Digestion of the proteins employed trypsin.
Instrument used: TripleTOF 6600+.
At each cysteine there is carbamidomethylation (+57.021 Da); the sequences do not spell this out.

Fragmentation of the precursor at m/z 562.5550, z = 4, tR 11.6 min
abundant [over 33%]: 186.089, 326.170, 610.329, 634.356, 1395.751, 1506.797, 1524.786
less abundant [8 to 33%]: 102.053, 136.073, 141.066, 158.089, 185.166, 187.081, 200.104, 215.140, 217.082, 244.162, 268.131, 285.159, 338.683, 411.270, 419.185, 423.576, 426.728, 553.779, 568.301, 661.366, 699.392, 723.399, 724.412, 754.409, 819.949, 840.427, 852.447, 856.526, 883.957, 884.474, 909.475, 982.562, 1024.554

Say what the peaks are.
186.089	b2
244.162	y2
268.131	b3-17
285.159	b3
326.170	int(PVE)
610.329	b6
634.356	y11(2+)
661.366	y12-17(2+)
723.399	b7
852.447	b8
883.957	y16(2+)
909.475	b9
982.562	y8
1395.751	y13
1506.797	y14-18
1524.786	y14

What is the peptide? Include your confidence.
1. NAVPVEIEGAPSTPQKEQKPK [0.99]

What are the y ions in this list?
y2, y8, y11, y13, y14 and y16.

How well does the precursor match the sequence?
Theory gives m/z 562.5549; the error is then +0.1 ppm.

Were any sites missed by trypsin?
No cut occurred after K16, so the count is 1.

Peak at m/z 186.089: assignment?
The ion observed at m/z 186.089 is b2. It represents the first 2 residues (NA), charge 1+.